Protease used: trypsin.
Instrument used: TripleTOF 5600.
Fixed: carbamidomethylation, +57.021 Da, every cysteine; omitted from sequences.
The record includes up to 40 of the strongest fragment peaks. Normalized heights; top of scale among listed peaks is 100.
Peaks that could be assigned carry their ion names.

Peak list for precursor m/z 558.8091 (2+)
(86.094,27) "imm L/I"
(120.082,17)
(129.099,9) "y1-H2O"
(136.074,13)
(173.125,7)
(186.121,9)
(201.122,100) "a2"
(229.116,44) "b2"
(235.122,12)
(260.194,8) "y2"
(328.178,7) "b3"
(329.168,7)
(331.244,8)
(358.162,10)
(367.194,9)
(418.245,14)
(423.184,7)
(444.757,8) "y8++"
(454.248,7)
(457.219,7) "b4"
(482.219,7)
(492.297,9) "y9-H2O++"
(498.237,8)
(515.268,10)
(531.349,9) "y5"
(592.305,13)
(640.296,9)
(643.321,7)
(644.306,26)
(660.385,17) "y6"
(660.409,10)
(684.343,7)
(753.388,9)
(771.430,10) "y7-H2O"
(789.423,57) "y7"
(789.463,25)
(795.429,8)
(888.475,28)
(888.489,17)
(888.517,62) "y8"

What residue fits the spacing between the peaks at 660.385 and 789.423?
A difference of 129.038 is observed; it matches glutamate (E), residue mass 129.043.

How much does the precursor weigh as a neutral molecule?
In daltons, 1115.604, from (m/z − 1.00728) × 2.

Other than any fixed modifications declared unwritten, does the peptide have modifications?
None.

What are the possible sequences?
DIVEELSALK (0.99)

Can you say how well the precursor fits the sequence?
Computed m/z 558.8110, giving -3.4 ppm error.

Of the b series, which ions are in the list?
b2, b3 and b4.

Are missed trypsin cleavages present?
None present.